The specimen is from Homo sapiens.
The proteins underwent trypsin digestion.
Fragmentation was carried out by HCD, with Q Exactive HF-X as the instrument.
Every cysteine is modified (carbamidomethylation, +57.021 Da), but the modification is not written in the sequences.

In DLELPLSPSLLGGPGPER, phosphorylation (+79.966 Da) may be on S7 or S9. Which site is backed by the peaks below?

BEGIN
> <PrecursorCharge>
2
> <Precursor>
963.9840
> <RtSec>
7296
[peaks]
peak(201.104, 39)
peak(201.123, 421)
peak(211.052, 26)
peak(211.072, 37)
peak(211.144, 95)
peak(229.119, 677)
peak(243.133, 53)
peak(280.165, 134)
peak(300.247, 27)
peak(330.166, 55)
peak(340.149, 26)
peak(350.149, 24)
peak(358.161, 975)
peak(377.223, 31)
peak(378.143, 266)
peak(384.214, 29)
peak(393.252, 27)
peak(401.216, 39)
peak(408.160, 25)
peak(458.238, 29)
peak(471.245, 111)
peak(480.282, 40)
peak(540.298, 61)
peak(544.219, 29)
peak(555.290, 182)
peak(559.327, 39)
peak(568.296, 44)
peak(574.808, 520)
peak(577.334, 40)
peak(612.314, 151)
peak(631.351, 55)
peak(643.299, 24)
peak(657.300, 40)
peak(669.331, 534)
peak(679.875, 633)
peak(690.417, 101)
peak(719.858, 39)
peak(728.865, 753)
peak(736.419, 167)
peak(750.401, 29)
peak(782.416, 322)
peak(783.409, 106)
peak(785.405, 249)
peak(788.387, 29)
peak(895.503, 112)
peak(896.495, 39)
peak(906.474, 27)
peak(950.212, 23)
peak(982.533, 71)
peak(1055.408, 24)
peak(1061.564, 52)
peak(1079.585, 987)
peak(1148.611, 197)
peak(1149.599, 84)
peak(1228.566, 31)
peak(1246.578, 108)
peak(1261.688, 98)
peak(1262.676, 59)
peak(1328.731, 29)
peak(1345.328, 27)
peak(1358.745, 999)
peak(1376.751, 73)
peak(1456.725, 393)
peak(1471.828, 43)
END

Take y11++ at 540.298, y10 at 982.533 and y11 at 1079.585: this evidence fits S7 and not S9. Position of the modification: S7. Written out: DLELPLS(+79.97)PSLLGGPGPER.

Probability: 0.99
Assigned peaks: y3 (401.216), y4 (458.238), y5 (555.290), y6 (612.314), y7 (669.331), y8 (782.416), y9 (895.503), y10 (982.533), y11 (1079.585), y11++ (540.298), y12 (1246.578), y14 (1456.725), y14++ (728.865), y15++ (785.405), y17++ (906.474), b2 (229.119), b3 (358.161), b4 (471.245), b5 (568.296), y11-H2O (1061.564), y12-H3PO4 (1148.611), y12-H2O (1228.566), y12-H3PO4++ (574.808), y13-H3PO4 (1261.688), y13-H3PO4++ (631.351), y14-H3PO4 (1358.745), y14-H3PO4++ (679.875), y14-H2O++ (719.858), y15-H3PO4 (1471.828), y15-H3PO4++ (736.419), b3-H2O (340.149), b7-H3PO4 (750.401), a2 (201.123), a3 (330.166), int. LP (211.144), int. LE (243.133), int. PLS(+79.97) (378.143)